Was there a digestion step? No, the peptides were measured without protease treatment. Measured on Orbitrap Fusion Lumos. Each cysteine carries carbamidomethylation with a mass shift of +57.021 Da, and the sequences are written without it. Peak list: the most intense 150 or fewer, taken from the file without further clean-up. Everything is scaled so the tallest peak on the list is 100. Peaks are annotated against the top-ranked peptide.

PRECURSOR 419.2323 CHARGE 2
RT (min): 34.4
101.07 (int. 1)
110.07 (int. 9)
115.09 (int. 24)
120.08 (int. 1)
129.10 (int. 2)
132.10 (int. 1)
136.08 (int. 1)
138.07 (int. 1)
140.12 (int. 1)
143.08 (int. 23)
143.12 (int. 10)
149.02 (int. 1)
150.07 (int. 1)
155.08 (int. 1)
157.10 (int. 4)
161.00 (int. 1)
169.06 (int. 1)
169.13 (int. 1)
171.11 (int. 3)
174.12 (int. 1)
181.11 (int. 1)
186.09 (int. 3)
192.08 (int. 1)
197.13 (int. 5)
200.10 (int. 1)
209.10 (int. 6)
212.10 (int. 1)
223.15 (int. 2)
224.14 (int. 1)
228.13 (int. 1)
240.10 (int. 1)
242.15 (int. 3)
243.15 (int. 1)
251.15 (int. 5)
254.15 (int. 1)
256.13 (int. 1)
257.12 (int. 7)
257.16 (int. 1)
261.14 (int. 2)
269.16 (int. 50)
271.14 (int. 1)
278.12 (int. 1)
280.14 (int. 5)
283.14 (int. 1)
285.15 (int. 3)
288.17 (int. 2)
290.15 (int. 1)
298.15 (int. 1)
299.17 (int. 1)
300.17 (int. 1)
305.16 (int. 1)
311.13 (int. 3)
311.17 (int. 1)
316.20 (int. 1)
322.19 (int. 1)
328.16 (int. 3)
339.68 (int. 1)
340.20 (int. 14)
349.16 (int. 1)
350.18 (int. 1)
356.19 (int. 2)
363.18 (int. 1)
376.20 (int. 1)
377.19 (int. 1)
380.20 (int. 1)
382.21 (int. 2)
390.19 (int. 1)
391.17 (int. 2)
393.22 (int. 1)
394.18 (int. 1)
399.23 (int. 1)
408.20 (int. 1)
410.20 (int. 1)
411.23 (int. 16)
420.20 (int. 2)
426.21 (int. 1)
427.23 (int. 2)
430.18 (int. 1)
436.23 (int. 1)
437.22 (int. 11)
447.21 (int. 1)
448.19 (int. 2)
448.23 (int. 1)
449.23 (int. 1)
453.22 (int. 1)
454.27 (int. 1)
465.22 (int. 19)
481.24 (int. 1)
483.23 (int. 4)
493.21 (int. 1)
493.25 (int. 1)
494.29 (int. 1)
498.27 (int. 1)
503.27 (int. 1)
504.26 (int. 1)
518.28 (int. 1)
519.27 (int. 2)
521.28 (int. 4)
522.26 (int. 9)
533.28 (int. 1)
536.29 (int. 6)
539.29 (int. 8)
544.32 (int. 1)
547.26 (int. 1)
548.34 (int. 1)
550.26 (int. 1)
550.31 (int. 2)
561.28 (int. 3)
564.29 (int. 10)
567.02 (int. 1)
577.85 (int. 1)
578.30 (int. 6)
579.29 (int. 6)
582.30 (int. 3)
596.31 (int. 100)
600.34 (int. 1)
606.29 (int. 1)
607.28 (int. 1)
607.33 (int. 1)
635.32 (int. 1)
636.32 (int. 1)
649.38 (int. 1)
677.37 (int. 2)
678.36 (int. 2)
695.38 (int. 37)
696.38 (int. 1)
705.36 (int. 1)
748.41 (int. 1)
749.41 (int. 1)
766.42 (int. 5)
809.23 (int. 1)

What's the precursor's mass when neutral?
A neutral mass of 836.450 Da follows from (m/z − 1.00728) × 2.

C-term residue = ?
L/I, leucine or isoleucine.

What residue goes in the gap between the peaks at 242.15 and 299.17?
The interval measures 57.02 and matches glycine (G), residue mass 57.02.

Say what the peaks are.
132.10 y1, 269.16 y2, 340.20 y3, 411.23 y4, 539.29 y5, 596.31 y6, 695.38 y7, 766.42 y8, 143.08 b2, 242.15 b3, 299.17 b4, 427.23 b5, 498.27 b6, 251.15 y2-H2O, 322.19 y3-H2O, 393.22 y4-H2O, 522.26 y5-NH3, 579.29 y6-NH3, 290.15 y6-NH3^2, 678.36 y7-NH3, 339.68 y7-NH3^2, 224.14 b3-H2O, 410.20 b5-NH3, 481.24 b6-NH3, 115.09 a2, 399.23 a5, 129.10 int. VG-CO, 143.12 int. AV-CO, 157.10 int. VG, 171.11 int. AV, 181.11 int. AH-CO, 186.09 int. GQ, 200.10 int. QA, 209.10 int. AH, 228.13 int. AVG, 257.12 int. GQA, 271.14 int. QAA, 280.14 int. AAH, 285.15 int. VGQ, 328.16 int. GQAA, 356.19 int. AVGQ, 408.20 int. QAAH, 101.07 imm Q, 110.07 imm H, 243.15 b3 isotope, 696.38 y7 isotope

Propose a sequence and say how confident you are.
AAVGQAAHL
Estimated probability: 99%